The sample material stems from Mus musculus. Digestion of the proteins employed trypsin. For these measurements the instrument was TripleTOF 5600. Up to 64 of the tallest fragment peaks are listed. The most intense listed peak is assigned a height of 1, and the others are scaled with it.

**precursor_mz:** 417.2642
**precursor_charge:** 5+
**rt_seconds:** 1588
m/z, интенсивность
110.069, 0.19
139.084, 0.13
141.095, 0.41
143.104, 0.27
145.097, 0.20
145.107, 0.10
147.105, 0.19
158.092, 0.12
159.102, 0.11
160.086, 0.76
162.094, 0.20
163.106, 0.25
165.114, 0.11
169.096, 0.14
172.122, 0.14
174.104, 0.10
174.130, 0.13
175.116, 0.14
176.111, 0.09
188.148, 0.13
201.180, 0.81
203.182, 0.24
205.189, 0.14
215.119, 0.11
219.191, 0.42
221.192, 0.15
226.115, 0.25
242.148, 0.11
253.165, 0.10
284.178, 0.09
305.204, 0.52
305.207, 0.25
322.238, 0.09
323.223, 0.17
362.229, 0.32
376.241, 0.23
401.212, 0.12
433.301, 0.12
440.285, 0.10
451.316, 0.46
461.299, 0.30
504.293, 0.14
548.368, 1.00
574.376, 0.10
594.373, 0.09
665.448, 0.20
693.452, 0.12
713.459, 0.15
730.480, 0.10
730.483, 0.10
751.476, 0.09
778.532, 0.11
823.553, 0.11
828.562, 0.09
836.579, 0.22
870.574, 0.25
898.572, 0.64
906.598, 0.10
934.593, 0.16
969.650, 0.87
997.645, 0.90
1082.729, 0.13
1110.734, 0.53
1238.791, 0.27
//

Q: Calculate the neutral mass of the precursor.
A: (m/z − 1.00728) × 5 = 2081.285 Da.

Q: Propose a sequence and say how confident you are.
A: (+304.21)-GVLRPAVLQAPQPK(+304.21), probability 0.99

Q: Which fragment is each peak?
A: [(451.316, "y1"), (548.368, "y2"), (362.229, "b1"), (461.299, "b2"), (574.376, "b3"), (730.483, "b4"), (898.572, "b6"), (997.645, "b7"), (1110.734, "b8"), (1238.791, "b9"), (713.459, "b4-17"), (433.301, "a2"), (870.574, "a6"), (969.650, "a7"), (1082.729, "a8")]

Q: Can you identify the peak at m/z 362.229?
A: m/z 362.229 is assigned as b1, that is, the first residue (G), charge 1+.